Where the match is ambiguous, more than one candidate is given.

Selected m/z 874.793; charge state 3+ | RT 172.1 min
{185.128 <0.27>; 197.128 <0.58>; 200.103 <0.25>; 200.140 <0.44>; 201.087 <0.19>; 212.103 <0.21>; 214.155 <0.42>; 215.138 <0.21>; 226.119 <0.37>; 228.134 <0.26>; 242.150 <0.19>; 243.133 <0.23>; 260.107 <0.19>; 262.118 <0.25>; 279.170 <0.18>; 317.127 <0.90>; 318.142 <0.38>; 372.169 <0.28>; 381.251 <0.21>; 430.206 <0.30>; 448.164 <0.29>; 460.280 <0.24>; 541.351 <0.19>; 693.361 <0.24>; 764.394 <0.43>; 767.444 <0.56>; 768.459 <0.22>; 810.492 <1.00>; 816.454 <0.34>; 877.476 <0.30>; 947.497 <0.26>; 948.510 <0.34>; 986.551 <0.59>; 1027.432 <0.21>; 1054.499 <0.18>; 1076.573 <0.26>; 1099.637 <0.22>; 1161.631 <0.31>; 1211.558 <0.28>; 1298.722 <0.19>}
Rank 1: VC[+57.0215]GMPPPSSGGIAIAQILGNLEALEK
Confidence in the match: 90%
Close rivals: -
Mods: carbamidomethylation on C2 | Elemental formula: C114H192N30O36S2 | Monoisotopic mass: 2621.3557 Da | Matched intensity: 30% | Bond coverage: 10 of 25 | Protein: Glutathione hydrolase proenzyme (ggt, Q1LPS0) | Position in protein: 339-364 | Organism: Cupriavidus metallidurans
Explained peaks: 460.280 -> y4, 816.454 -> y7, 986.551 -> y9, 1099.637 -> y10, 1298.722 -> y12, 260.107 -> b2, 317.127 -> b3, 448.164 -> b4, 1027.432 -> b11, 1211.558 -> b13, 228.134 -> int(GGI), 242.150 -> int(GIA)

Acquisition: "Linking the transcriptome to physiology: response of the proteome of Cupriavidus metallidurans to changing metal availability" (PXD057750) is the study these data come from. Organism(s): Cupriavidus metallidurans CH34. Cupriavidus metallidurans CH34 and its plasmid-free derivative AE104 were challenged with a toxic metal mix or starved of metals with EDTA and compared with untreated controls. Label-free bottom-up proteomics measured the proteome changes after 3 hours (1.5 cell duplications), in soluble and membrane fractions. Conditions of this sample: medium: Tris-buffered mineral salt medium with sodium gluconate. Enzyme: trypsin. Tandem mass spectra were obtained on Orbitrap Exploris 480 by means of HCD fragmentation.